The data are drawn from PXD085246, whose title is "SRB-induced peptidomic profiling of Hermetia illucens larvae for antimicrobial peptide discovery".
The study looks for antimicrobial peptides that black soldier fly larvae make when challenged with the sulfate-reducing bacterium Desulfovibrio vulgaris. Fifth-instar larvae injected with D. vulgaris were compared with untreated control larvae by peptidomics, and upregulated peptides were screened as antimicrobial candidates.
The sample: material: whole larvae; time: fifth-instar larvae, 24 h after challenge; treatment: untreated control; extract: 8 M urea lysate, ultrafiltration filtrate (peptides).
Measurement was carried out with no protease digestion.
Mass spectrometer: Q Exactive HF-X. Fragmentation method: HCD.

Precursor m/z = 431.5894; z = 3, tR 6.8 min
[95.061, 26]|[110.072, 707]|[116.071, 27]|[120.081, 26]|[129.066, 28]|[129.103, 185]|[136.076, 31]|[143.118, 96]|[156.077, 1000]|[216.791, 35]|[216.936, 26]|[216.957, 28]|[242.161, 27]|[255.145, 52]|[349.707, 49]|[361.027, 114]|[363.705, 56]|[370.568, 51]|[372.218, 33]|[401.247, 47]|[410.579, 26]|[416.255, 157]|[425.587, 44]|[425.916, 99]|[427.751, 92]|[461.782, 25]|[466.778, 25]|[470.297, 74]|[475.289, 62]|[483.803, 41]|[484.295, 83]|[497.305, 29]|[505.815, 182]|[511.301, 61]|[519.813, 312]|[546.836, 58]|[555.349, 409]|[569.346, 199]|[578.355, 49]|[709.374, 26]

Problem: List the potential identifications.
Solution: GIRRNEKIAVH 99%

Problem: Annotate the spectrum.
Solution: immonium H at 110.07, a2 at 143.12, y1 at 156.08, b4^2 at 242.16, y2 at 255.15, b6^2 at 363.71, p-H2O^3 at 425.59, p-NH3^3 at 425.92, b7^2 at 427.75, b8-H2O^2 at 475.29, b8^2 at 484.30, b9-NH3^2 at 511.30, b9^2 at 519.81, b10^2 at 569.35, b6-NH3 at 709.37